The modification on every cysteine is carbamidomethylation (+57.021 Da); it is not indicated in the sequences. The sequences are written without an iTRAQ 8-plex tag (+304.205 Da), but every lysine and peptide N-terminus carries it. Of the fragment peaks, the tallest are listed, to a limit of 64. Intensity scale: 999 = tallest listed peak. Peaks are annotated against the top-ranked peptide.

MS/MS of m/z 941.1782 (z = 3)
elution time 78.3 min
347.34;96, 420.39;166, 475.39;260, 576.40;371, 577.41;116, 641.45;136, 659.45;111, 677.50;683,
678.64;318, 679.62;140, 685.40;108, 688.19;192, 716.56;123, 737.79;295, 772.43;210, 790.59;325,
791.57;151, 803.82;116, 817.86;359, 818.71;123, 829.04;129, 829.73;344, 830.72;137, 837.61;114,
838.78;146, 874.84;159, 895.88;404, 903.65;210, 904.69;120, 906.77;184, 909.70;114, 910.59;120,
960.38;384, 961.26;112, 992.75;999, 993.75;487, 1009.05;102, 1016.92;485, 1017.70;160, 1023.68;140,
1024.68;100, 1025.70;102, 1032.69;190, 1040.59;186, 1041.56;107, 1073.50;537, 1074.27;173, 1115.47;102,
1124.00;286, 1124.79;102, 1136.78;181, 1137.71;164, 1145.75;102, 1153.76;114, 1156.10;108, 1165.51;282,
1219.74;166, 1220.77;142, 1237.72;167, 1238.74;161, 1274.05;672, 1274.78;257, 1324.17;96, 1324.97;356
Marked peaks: y3 = 347.34, y4 = 475.39, y5 = 576.40, y5 M+1 = 577.41, y6-H2O = 659.45, y6 = 677.50, y6 M+1 = 678.64, b4 = 716.56, y7 = 790.59, y7 M+1 = 791.57, b5 = 829.73, b5 M+1 = 830.72, b13(2+) = 895.88, y8 = 903.65, y8 M+1 = 904.69, y16-H2O(2+) = 906.77, b14(2+) = 960.38, b6 = 992.75, b6 M+1 = 993.75, b15(2+) = 1016.92, y9 = 1032.69, b16(2+) = 1073.50, b17(2+) = 1124.00, y10 = 1145.75, b20(2+) = 1274.05
Candidates, best first:
1) AVLQLYPENSEQLELITTQATR (prob. 99%)
Chemical formula: C117[13C]7H205N32[15N]O41; Calculated monoisotopic mass: 2820.5176 Da; Mass error: -1.7 ppm; Explained intensity: 57%; Bond coverage: 12 of 21

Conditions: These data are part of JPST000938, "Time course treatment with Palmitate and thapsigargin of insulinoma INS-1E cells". Sample species: Rattus rattus. Sample details: material: INS-1E insulinoma cells; strain: INS-1E. The enzyme used for digestion was trypsin. The peptide ions were fragmented by CID; the mass spectrometer was LTQ Orbitrap Velos. Fragments were measured at unit resolution, so match them within 0.5 m/z.